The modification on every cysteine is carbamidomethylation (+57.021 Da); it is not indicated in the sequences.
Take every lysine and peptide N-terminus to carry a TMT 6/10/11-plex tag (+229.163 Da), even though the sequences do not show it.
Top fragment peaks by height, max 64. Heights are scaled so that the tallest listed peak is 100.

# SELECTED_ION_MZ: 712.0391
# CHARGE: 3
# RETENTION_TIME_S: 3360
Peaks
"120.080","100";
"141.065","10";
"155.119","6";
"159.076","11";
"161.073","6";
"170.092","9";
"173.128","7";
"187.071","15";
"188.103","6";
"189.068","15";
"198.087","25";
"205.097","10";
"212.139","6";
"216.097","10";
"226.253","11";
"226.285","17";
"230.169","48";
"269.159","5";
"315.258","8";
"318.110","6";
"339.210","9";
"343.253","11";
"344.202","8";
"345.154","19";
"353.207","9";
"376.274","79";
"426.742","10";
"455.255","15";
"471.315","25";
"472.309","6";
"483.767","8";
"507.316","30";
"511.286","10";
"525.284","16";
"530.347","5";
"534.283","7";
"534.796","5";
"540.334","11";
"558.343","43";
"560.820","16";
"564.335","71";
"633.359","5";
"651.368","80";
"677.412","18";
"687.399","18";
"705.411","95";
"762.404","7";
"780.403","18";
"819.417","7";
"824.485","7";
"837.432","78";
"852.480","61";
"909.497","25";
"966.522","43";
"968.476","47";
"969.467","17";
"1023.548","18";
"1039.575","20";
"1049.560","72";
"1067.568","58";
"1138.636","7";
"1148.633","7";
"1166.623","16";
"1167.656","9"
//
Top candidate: LQSFFGGTVMGESGMK
Estimated probability: 99%
Mods: only the fixed ones
Chemical formula: C89[13C]8H154N20[15N]2O27S2
Mass error: -2.3 ppm
Intensity explained: 82%
Bonds covered: 15 of 15
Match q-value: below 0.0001
Order not shown by the fragments: none
Peak identities: 376.274 [y1], 507.316 [y2], 564.335 [y3], 651.368 [y4], 780.403 [y5], 837.432 [y6], 968.476 [y7], 343.253 [b1], 471.315 [b2], 558.343 [b3], 705.411 [b4], 852.480 [b5], 909.497 [b6], 966.522 [b7], 1067.568 [b8], 633.359 [y4-H2O], 762.404 [y5-H2O], 819.417 [y6-H2O], 540.334 [b3-H2O], 687.399 [b4-H2O], 1049.560 [b8-H2O], 1148.633 [b9-H2O], 315.258 [a1], 530.347 [a3], 677.412 [a4], 824.485 [a5], 1039.575 [a8], 141.065 [GT-H2O internal], 159.076 [GT internal], 161.073 [MG-CO internal], 187.071 [GE internal], 188.103 [QS-CO internal], 189.068 [MG internal], 198.087 [QS-H2O internal], 205.097 [FG internal], 216.097 [QS internal], 318.110 [MGE internal], 120.080 [imm. F], 230.169 [intact tag]

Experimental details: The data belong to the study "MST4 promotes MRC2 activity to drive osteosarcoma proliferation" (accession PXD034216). The sample was prepared from Homo sapiens. Sample details: strain: SaOS-2; material: osteosarcoma cells; tmt mix: MST4 overexpression and empty vector control, three replicates each. Enzyme: trypsin. Acquired on Orbitrap Fusion with HCD.